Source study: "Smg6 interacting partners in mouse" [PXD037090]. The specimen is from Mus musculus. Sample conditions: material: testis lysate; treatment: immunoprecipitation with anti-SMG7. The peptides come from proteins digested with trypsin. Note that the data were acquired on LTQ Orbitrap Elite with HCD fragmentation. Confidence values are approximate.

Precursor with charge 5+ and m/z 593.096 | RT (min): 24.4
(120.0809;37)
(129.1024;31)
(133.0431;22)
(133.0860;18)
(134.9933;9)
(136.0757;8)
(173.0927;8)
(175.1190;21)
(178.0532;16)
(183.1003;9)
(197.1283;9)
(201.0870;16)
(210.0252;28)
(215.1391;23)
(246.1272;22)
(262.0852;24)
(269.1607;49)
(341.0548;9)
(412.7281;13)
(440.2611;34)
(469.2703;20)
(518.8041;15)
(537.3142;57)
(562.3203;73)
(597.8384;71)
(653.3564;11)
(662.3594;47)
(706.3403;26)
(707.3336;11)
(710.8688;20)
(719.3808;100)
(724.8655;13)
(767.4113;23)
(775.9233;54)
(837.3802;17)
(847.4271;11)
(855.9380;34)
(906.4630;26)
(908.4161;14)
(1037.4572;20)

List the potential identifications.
{"FSKVEDMAELTC(+57.02)LNEASVLHNLRER": 0.99}

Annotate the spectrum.
* 175.1190 = y1
* 412.7281 = y6²⁺
* 469.2703 = y7²⁺
* 518.8041 = y8²⁺
* 562.3203 = y9²⁺
* 597.8384 = y10²⁺
* 662.3594 = y11²⁺
* 719.3808 = y12²⁺
* 775.9233 = y13²⁺
* 855.9380 = y14²⁺
* 906.4630 = y15²⁺
* 706.3403 = b6
* 837.3802 = b7
* 908.4161 = b8
* 1037.4572 = b9
* 653.3564 = y11-H2O²⁺
* 710.8688 = y12-NH3²⁺
* 767.4113 = y13-NH3²⁺
* 847.4271 = y14-NH3²⁺
* 173.0927 = int. AE-CO
* 197.1283 = int. LT-H2O
* 201.0870 = int. AE
* 215.1391 = int. LT
* 262.0852 = int. TC(+57.02)
* 120.0809 = imm F
* 133.0431 = imm C(cam)

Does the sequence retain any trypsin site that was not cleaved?
The chain stayed uncut after K3 and R23, which makes 2.

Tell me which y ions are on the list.
y1, y6, y7, y8, y9, y10, y11, y12, y13, y14 and y15.

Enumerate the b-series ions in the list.
b6, b7, b8 and b9.